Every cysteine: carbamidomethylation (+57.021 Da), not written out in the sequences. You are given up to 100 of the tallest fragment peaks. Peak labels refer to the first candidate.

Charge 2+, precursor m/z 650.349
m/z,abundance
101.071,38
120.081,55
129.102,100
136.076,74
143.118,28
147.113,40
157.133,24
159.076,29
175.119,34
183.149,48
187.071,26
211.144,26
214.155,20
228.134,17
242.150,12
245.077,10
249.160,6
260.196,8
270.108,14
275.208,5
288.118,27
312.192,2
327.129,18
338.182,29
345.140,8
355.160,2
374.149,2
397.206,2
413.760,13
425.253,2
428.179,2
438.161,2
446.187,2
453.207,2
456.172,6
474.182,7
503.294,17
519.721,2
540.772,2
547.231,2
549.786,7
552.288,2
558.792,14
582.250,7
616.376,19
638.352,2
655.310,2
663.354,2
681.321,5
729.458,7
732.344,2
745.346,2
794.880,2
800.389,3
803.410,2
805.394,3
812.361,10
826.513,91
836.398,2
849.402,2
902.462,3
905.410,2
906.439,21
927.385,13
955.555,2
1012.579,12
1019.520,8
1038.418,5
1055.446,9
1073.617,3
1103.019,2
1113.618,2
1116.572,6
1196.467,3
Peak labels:
mz,ion
175.119,y1 +R
503.294,y5
616.376,y6 +I
729.458,y7 +I
826.513,y8 +P
413.760,y8 2+
955.555,y9 +E
1012.579,y10 +G
1113.618,y11 +T
187.071,b2 +DA
288.118,b3 +T
345.140,b4 +G
474.182,b5 +E
270.108,b3-H2O
327.129,b4-H2O
456.172,b5-H2O
159.076,a2
446.187,a5
242.150,int(IGA)
397.206,int(GEPI)
Matches:
#1 DATGEPIIGATVR	99%
Chemical formula: C55H94N16O20; Monoisotopic mass: 1298.6830 Da; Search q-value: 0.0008; Precursor neutral mass: 1298.683 Da
Further peaks fit a co-eluting peptide: NMQDMVEDYR (2+), giving y2 338.182, b3 374.149, y3 453.207, y4 582.250, y5 681.321, y6 812.361, y7 927.385, y8 1055.446

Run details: Digestion: trypsin. Mass spectrometer used: Q Exactive HF.